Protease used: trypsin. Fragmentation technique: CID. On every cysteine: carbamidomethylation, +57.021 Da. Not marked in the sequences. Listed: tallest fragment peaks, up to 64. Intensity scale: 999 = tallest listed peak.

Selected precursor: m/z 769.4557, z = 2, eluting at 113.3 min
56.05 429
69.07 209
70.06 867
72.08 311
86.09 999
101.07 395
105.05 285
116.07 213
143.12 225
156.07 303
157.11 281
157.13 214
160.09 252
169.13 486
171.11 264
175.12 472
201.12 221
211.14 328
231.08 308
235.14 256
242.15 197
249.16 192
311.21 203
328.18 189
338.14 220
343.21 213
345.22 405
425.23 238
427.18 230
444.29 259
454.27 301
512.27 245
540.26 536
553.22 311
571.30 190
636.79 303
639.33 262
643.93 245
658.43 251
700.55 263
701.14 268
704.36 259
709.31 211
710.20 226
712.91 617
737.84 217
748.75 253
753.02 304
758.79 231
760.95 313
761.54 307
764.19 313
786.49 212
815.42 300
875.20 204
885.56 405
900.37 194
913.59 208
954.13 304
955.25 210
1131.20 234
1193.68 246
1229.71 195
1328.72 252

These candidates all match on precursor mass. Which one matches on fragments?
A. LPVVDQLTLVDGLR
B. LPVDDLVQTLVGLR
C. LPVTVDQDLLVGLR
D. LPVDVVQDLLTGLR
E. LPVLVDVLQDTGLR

B, sequence LPVDDLVQTLVGLR.

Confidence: 99%
Fragment matches: 175.12 is y1, 345.22 is y3, 444.29 is y4, 658.43 is y6, 786.49 is y7, 885.56 is y8, 712.91 is y13^2, 211.14 is b2, 425.23 is b4, 540.26 is b5, 1193.68 is b11, 512.27 is a5, 760.95 is precursor-NH3^2, 328.18 is int(DLV), 427.18 is int(PVDD), 639.33 is int(PVDDLV), 70.06 is imm(P), 72.08 is imm(V), 86.09 is imm(L/I), 101.07 is imm(Q)